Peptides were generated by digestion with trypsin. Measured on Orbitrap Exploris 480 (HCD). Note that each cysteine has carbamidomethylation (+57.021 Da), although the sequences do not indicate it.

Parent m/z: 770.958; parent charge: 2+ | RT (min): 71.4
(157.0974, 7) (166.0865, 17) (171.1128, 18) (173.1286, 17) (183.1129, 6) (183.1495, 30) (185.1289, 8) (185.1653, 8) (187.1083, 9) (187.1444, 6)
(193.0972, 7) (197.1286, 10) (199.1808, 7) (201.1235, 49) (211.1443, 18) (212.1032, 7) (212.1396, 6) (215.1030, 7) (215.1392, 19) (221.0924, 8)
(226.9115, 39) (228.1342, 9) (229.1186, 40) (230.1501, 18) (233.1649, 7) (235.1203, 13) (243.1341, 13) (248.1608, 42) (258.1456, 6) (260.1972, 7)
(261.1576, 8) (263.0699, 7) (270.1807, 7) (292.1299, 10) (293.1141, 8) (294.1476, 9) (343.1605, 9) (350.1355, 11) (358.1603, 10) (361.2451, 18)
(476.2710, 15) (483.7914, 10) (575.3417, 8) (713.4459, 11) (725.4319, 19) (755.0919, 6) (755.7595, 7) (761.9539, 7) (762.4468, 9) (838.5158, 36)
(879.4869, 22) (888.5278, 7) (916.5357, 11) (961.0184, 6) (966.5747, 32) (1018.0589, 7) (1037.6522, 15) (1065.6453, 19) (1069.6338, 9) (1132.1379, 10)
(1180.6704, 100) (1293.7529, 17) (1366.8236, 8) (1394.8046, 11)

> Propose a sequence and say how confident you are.
  DLLRNLLQVDLTK (0.99)

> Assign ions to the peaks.
187.1083 (int. VD-CO) | 187.1444 (int. LT-CO) | 197.1286 (int. LT-H2O) | 201.1235 (a2) | 215.1030 (int. VD) | 215.1392 (int. LT) | 228.1342 (int. NL) | 229.1186 (b2) | 230.1501 (y2-H2O) | 248.1608 (y2) | 343.1605 (int. QVD) | 361.2451 (y3) | 476.2710 (y4) | 483.7914 (b8^2) | 575.3417 (y5) | 713.4459 (y12^2) | 725.4319 (b6) | 761.9539 (p-H2O^2) | 762.4468 (p-NH3^2) | 838.5158 (b7) | 966.5747 (b8) | 1037.6522 (a9) | 1065.6453 (b9) | 1180.6704 (b10) | 1293.7529 (b11) | 1394.8046 (b12)

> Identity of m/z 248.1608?
m/z 248.1608 represents y2, namely the last 2 residues (TK), charge 1+.

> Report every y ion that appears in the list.
y2, y3, y4, y5 and y12.